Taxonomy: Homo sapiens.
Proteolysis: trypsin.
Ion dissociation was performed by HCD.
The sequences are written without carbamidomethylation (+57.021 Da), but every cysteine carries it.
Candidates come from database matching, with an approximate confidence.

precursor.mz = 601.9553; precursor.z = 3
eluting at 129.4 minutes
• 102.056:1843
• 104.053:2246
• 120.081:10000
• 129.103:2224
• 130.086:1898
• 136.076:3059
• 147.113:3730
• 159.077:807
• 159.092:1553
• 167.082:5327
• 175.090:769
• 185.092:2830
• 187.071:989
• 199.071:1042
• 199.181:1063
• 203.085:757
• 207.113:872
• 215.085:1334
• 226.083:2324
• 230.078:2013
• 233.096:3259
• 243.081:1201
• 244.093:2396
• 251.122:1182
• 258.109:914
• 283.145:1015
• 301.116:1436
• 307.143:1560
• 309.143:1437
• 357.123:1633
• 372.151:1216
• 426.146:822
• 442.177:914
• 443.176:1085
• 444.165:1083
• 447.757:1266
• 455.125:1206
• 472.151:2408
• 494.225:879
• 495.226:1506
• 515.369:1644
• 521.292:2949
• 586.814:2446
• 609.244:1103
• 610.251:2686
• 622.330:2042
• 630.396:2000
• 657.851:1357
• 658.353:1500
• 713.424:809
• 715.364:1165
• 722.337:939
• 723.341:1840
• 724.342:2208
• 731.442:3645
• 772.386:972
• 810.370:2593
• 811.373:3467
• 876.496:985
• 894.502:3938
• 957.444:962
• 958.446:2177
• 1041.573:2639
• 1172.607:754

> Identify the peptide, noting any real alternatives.
EMNDAAMFYTN[Deamidated]RVLK - secure

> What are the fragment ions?
147.113: y1 +K, 515.369: y4 +RVL, 630.396: y5 +N[Deamidated], 731.442: y6 +T, 894.502: y7 +Y, 447.757: y7(2+), 1041.573: y8 +F, 521.292: y8(2+), 1172.607: y9 +M, 586.814: y9(2+), 622.330: y10(2+) +A, 657.851: y11(2+) +A, 715.364: y12(2+) +D, 772.386: y13(2+) +N, 129.103: y1-H2O, 130.086: y1-NH3, 713.424: y6-H2O, 876.496: y7-H2O, 243.081: b2-H2O, 357.123: b3-H2O, 472.151: b4-H2O, 102.056: a1, 233.096: a2, 159.077: int(DA-CO), 175.090: int(AM-CO), 187.071: int(DA), 203.085: int(AM), 230.078: int(ND), 258.109: int(DAA), 301.116: int(NDA), 372.151: int(NDAA), 442.177: int(MFY), 104.053: imm M, 120.081: imm F, 136.076: imm Y, 658.353: y11(2+) iso1